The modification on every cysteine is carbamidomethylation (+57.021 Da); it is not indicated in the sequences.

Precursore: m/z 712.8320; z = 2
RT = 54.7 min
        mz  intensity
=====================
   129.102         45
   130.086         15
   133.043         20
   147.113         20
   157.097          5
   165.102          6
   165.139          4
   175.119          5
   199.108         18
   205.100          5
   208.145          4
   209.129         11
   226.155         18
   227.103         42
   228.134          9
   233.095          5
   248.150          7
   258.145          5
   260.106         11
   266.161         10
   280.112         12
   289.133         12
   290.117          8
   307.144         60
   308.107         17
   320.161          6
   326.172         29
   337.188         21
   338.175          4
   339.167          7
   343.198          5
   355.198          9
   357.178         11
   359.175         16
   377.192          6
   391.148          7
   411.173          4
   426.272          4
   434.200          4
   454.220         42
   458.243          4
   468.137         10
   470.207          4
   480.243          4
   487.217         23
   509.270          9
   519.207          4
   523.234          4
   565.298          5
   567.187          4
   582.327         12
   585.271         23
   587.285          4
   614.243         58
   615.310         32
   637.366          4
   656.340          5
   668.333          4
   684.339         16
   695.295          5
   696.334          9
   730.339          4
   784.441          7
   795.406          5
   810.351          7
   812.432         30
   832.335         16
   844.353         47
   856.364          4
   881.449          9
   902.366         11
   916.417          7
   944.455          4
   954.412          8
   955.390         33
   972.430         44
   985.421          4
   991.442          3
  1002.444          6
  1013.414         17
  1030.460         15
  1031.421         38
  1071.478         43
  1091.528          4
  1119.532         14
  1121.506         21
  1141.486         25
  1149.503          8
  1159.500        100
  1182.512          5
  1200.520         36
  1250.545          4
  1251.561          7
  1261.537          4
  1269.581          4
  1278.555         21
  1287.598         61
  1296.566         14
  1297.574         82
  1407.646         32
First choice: HKENWDIGFEK, carrying a sodium ion in place of a proton (+21.982 Da) at an undetermined site (prob. 0.90)
Fragment ions: y9 at 1159.500, y10 at 1287.598, y1-H2O at 129.102, y9-H2O at 1141.486, a9 at 1121.506, b10 at 1278.555, y1 at 147.113, b6 at 832.335, y8 at 1030.460, y1-NH3 at 130.086, b2 at 266.161, b9 at 1149.503, y7 at 916.417, b2-H2O at 248.150, b8 at 1002.444, b3-H2O at 377.192, y2-H2O at 258.145, y4 at 480.243, y6 at 730.339, y10-H2O at 1269.581, b8-NH3 at 985.421

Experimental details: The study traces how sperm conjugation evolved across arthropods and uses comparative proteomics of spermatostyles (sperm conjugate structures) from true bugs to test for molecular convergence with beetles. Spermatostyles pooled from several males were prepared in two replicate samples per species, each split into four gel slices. Conditions of this sample: organism: Cuerna striata; material: spermatostyles (pooled from several males); extract: SDS-PAGE gel slice, in-gel tryptic digest; fraction: gel slice 3. Peptides were produced with trypsin as the protease. Instrument for these spectra: Orbitrap Fusion Lumos.